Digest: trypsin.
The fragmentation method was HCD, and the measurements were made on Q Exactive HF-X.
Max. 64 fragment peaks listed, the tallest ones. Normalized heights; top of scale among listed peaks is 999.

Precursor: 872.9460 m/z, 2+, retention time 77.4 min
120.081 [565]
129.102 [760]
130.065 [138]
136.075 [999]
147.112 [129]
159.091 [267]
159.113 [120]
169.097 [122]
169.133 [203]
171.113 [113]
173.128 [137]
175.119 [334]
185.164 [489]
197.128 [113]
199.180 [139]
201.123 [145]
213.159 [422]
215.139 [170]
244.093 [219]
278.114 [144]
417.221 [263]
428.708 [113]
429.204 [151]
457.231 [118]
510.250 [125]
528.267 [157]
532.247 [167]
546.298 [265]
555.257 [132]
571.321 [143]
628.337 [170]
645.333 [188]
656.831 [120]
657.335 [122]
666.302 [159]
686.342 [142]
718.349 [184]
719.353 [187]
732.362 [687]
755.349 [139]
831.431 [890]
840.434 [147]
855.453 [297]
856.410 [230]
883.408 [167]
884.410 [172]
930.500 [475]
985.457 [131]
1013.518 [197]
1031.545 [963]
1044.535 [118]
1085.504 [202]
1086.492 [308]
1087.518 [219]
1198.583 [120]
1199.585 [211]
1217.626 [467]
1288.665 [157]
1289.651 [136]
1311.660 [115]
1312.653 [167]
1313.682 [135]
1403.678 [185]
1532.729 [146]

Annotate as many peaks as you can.
m/z 175.119: y1+
m/z 417.221: y3+
m/z 532.247: y4+
m/z 645.333: y5+
m/z 732.362: y6+
m/z 831.431: y7+
m/z 930.500: y8+
m/z 1031.545: y9+
m/z 1217.626: y10+
m/z 1288.665: y11+
m/z 1403.678: y12+
m/z 1532.729: y13+
m/z 213.159: b2+
m/z 457.231: b4+
m/z 528.267: b5+
m/z 1013.518: b9+
m/z 510.250: b5-H2O+
m/z 185.164: a2+
m/z 173.128: int. TV-CO
m/z 201.123: int. TV
m/z 159.091: immonium W

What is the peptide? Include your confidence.
VLEDAWTVVSLDNQR (confident, 99%)

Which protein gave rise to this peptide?
Methionine aminopeptidase 1D, mitochondrial (METAP1D, Q6UB28), residues 296 to 310.

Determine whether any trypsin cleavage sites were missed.
No, none.

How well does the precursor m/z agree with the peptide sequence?
A theoretical m/z of 872.9469 puts the error at -1.0 ppm.

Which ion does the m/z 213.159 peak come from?
At m/z 213.159: b2+, corresponding to the first 2 residues (VL), charge 1+.